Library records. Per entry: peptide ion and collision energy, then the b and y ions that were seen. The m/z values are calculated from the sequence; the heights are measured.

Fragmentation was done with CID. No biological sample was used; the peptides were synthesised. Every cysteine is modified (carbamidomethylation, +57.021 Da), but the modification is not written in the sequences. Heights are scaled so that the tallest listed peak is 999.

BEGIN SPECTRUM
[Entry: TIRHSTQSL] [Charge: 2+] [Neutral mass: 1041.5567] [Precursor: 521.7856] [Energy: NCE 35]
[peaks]
215.139  40 <b2>
219.134  110 <y2>
298.169  10 <b5^2+>
347.193  70 <y3>
348.693  90 <b6^2+>
371.240  210 <b3>
412.722  829 <b7^2+>
414.720  110 <y7^2+>
448.240  340 <y4>
456.238  999 <b8^2+>
471.262  30 <y8^2+>
508.299  240 <b4>
535.272  20 <y5>
595.331  220 <b5>
672.331  170 <y6>
696.379  320 <b6>
824.437  240 <b7>
828.432  240 <y7>
END SPECTRUM

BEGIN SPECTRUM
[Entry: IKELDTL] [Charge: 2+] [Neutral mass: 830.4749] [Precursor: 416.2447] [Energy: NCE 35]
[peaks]
132.102  278 <y1>
233.150  389 <y2>
242.186  444 <b2>
348.177  500 <y3>
350.697  389 <b6^2+>
359.703  111 <y6^2+>
371.229  166 <b3>
461.261  28 <y4>
484.313  860 <b4>
590.303  583 <y5>
599.340  500 <b5>
700.388  999 <b6>
718.398  555 <y6>
END SPECTRUM

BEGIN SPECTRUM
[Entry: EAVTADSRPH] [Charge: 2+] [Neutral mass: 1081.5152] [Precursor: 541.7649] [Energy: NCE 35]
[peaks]
201.087  191 <b2>
253.130  128 <y2>
300.155  128 <b3>
392.191  383 <y7^2+>
401.203  85 <b4>
409.231  85 <y3>
441.725  574 <y8^2+>
464.230  149 <b9^2+>
472.240  106 <b5>
477.244  149 <y9^2+>
496.263  680 <y4>
587.267  149 <b6>
611.290  659 <y5>
674.299  42 <b7>
682.327  531 <y6>
783.374  999 <y7>
830.400  298 <b8>
882.443  128 <y8>
927.453  21 <b9>
END SPECTRUM

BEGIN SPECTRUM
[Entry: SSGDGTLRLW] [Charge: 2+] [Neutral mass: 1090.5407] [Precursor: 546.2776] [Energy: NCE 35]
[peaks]
175.071  130 <b2>
205.097  470 <y1>
232.093  20 <b3>
318.181  519 <y2>
347.120  270 <b4>
373.221  10 <y6^2+>
387.691  20 <b8^2+>
404.141  60 <b5>
430.735  70 <y7^2+>
444.233  80 <b9^2+>
459.246  440 <y8^2+>
474.282  470 <y3>
502.762  100 <y9^2+>
505.189  150 <b6>
587.366  609 <y4>
618.273  80 <b7>
688.414  210 <y5>
745.436  519 <y6>
774.374  699 <b8>
860.462  130 <y7>
887.458  999 <b9>
917.484  380 <y8>
END SPECTRUM

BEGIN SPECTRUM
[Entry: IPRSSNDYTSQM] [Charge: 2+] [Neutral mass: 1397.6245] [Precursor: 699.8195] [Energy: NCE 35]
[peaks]
278.117  140 <y2>
365.149  130 <y3>
367.245  170 <b3>
385.693  20 <b7^2+>
454.277  50 <b4>
466.197  100 <y4>
467.225  30 <b8^2+>
517.749  90 <b9^2+>
541.309  50 <b5>
561.265  170 <b10^2+>
594.751  70 <y10^2+>
625.294  999 <b11^2+>
629.260  180 <y5>
643.278  240 <y11^2+>
655.352  110 <b6>
744.287  30 <y6>
770.379  330 <b7>
858.330  20 <y7>
933.442  460 <b8>
1032.394  60 <y9>
1034.490  509 <b9>
1121.522  370 <b10>
1188.495  20 <y10>
1249.581  40 <b11>
END SPECTRUM

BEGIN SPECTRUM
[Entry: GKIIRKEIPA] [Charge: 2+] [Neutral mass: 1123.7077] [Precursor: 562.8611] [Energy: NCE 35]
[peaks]
186.124  20 <b2>
187.108  280 <y2>
284.700  20 <b5^2+>
299.208  30 <b3>
300.192  50 <y3>
412.292  30 <b4>
413.269  20 <b7^2+>
413.761  30 <y7^2+>
429.234  20 <y4>
469.811  230 <b8^2+>
470.303  300 <y8^2+>
518.337  230 <b9^2+>
534.350  60 <y9^2+>
557.329  30 <y5>
696.488  50 <b6>
713.430  50 <y6>
825.531  120 <b7>
826.515  120 <y7>
938.615  999 <b8>
939.599  480 <y8>
END SPECTRUM

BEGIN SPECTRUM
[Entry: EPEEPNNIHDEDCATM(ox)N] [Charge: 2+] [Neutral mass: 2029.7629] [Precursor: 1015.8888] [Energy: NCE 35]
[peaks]
381.144  193 <y3>
452.181  96 <y4>
485.188  48 <b4>
530.738  24 <b9^2+>
612.212  241 <y5>
710.287  120 <b12^2+>
727.239  180 <y6>
773.798  999 <y13^2+>
790.302  12 <b13^2+>
810.326  36 <b7>
825.820  12 <b14^2+>
838.320  301 <y14^2+>
856.281  36 <y7>
876.344  72 <b15^2+>
902.841  108 <y15^2+>
923.411  193 <b8>
949.862  397 <b16^2+>
951.367  169 <y16^2+>
971.308  205 <y8>
1060.469  96 <b9>
1108.367  541 <y9>
1175.496  96 <b10>
1221.451  120 <y10>
1304.539  60 <b11>
1335.494  156 <y11>
1419.566  169 <b12>
1546.590  373 <y13>
1579.597  60 <b13>
1650.634  96 <b14>
1675.632  24 <y14>
1751.681  48 <b15>
END SPECTRUM

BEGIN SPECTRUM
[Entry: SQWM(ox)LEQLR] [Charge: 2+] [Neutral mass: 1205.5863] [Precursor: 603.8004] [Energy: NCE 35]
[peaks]
175.119  40 <y1>
216.098  250 <b2>
288.203  160 <y2>
402.177  120 <b3>
403.215  10 <y6^2+>
416.262  330 <y3>
496.255  899 <y7^2+>
545.304  450 <y4>
549.213  230 <b4>
560.284  50 <y8^2+>
658.388  380 <y5>
662.297  190 <b5>
791.339  190 <b6>
805.424  390 <y6>
919.398  140 <b7>
991.503  999 <y7>
1032.482  190 <b8>
END SPECTRUM

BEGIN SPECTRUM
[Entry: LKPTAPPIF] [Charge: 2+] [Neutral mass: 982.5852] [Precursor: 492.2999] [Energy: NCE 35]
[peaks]
166.086  130 <y1>
242.186  310 <b2>
256.166  10 <b5^2+>
279.170  20 <y2>
353.218  60 <b7^2+>
376.223  30 <y3>
409.760  470 <b8^2+>
435.758  40 <y8^2+>
440.287  30 <b4>
473.276  500 <y4>
511.324  330 <b5>
544.313  40 <y5>
608.377  40 <b6>
645.361  40 <y6>
705.429  30 <b7>
742.413  999 <y7>
818.513  460 <b8>
870.508  20 <y8>
END SPECTRUM

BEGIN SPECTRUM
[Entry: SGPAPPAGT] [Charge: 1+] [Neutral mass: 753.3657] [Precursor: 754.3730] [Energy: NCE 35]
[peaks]
345.177  40 <y4>
410.203  30 <b5>
442.230  999 <y5>
578.293  140 <b7>
610.320  110 <y7>
635.315  140 <b8>
END SPECTRUM

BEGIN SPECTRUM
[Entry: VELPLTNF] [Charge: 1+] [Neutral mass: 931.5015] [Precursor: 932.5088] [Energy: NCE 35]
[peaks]
381.177  50 <y3>
439.255  30 <b4>
494.261  20 <y4>
552.339  80 <b5>
591.314  999 <y5>
653.387  170 <b6>
704.398  310 <y6>
767.430  380 <b7>
833.440  20 <y7>
END SPECTRUM

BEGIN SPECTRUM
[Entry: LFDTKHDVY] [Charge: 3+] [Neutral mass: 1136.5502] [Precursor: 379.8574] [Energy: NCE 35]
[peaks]
182.081  150 <y1>
261.160  100 <b2>
281.150  30 <y2>
303.168  10 <b5^2+>
371.698  80 <b6^2+>
429.211  60 <b7^2+>
439.206  460 <y7^2+>
478.745  150 <b8^2+>
512.740  999 <y8^2+>
END SPECTRUM

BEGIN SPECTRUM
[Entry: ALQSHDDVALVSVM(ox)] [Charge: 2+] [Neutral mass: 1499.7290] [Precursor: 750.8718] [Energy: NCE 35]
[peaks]
265.122  40 <y2>
352.154  330 <y3>
451.222  150 <y4>
469.222  10 <b9^2+>
525.764  50 <b10^2+>
537.278  10 <b5>
564.306  80 <y5>
575.299  60 <b11^2+>
594.782  20 <y11^2+>
618.815  60 <b12^2+>
635.343  130 <y6>
652.305  20 <b6>
658.811  250 <y12^2+>
668.349  30 <b13^2+>
715.353  80 <y13^2+>
734.412  100 <y7>
767.332  30 <b7>
849.439  10 <y8>
866.400  160 <b8>
937.437  160 <b9>
1050.521  300 <b10>
1149.590  999 <b11>
1236.622  80 <b12>
1335.690  40 <b13>
END SPECTRUM